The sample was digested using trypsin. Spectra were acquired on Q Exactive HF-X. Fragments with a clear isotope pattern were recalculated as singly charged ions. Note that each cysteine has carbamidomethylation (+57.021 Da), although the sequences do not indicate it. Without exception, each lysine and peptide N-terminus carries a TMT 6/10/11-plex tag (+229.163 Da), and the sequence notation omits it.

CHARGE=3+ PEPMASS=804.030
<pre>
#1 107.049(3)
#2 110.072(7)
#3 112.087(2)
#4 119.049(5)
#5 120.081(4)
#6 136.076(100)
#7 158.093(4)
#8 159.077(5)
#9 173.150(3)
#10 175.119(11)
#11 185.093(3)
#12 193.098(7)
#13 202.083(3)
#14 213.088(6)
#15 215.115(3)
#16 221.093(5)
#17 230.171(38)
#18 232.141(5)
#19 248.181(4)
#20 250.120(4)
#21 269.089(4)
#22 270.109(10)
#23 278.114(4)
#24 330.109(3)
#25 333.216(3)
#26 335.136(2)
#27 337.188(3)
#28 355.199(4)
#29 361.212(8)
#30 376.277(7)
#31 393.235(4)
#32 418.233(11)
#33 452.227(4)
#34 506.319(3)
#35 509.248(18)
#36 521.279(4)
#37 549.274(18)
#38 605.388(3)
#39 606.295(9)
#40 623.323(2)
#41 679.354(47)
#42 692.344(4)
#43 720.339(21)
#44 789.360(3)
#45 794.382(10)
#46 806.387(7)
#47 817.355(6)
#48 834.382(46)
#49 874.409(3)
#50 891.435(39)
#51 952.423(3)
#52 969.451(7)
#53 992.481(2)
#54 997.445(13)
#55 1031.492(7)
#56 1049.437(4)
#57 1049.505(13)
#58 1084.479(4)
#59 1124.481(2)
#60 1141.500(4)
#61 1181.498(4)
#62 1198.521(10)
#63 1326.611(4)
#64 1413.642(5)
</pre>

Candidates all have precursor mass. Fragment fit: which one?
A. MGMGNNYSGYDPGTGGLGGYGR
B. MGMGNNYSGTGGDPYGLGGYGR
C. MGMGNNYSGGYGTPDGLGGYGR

(C)
b and y ion matches: 16 for A, 16 for B and 21 for C.

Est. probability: 0.99
Explained peaks: 112.09 = imm. R-NH3; 136.08 = imm. Y; 158.09 = y1-NH3; 159.08 = int(GT); 175.12 = y1; 185.09 = int(PD-CO); 193.10 = int(GY-CO); 202.08 = int(SGG); 213.09 = int(PD); 215.12 = y2-NH3; 221.09 = int(GY); 230.17 = tag ion; 232.14 = y2; 250.12 = int(NY-CO); 270.11 = int(PDG); 278.11 = int(NY); 333.22 = a1; 335.14 = int(GGYG); 361.21 = b1; 418.23 = b2; 452.23 = y4; 509.25 = y5; 521.28 = a3; 549.27 = b3; 606.30 = b4; 679.35 = y7; 692.34 = a5; 720.34 = b5; 794.38 = y8; 806.39 = a6; 817.36 = b6-NH3; 834.38 = b6; 874.41 = y9-NH3; 891.44 = y9; 969.45 = a7; 992.48 = y10; 997.45 = b7; 1031.49 = y11-H2O; 1049.51 = y11; 1084.48 = b8; 1124.48 = b9-NH3; 1141.50 = b9; 1181.50 = b10-NH3; 1198.52 = b10; 1326.61 = y14; 1413.64 = y15